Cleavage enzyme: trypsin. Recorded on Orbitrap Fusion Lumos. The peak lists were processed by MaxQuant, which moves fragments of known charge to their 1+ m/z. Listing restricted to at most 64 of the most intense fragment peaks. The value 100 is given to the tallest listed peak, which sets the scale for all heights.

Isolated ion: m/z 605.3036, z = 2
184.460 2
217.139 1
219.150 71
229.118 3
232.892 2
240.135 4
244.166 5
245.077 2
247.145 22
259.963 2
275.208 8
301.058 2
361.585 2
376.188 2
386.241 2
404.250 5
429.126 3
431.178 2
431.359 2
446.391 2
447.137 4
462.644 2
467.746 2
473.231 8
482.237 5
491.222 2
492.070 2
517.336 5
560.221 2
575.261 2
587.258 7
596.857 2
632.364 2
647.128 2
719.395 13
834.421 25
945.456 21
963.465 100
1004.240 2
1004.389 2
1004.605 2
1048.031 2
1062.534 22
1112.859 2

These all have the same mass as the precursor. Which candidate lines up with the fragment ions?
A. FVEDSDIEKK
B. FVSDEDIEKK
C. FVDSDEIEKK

A

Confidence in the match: high, 99%
Ions assigned: 219.150 -> a2, 229.118 -> int. VE, 245.077 -> int. ED, 247.145 -> b2, 275.208 -> y2, 376.188 -> b3, 386.241 -> y3-H2O, 404.250 -> y3, 431.178 -> int. VEDS, 447.137 -> int. EDSD, 473.231 -> y8-H2O++, 482.237 -> y8++, 517.336 -> y4, 632.364 -> y5, 719.395 -> y6, 834.421 -> y7, 945.456 -> y8-H2O, 963.465 -> y8, 1062.534 -> y9